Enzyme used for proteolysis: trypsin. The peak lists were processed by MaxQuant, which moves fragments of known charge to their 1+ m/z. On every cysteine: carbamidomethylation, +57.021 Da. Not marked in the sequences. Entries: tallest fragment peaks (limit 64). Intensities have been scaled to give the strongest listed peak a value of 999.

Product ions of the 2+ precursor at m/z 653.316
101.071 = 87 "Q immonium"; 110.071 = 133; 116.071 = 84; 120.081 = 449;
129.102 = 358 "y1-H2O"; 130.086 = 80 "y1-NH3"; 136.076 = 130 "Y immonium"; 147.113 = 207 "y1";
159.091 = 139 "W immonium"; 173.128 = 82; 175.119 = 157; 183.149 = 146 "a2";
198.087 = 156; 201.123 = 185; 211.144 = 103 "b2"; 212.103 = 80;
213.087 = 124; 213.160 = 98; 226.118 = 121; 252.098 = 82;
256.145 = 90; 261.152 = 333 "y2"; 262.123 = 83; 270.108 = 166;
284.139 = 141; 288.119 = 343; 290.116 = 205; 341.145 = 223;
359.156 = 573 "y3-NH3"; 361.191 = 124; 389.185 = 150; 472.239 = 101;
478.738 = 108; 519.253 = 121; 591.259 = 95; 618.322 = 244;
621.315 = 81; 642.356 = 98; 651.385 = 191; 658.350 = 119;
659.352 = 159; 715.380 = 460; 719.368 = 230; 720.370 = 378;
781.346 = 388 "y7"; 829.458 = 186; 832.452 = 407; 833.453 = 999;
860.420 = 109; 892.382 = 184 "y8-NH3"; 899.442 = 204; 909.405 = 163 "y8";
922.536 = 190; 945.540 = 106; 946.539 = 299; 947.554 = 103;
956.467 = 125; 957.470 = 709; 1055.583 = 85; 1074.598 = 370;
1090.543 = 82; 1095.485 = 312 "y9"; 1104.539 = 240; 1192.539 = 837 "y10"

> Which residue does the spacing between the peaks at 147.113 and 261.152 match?
Difference 114.039, in line with asparagine (N) (residue mass 114.043).

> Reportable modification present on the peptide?
None to report.

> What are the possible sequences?
1) LPWQGYQGDNK, 99%

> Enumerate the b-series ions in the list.
b2.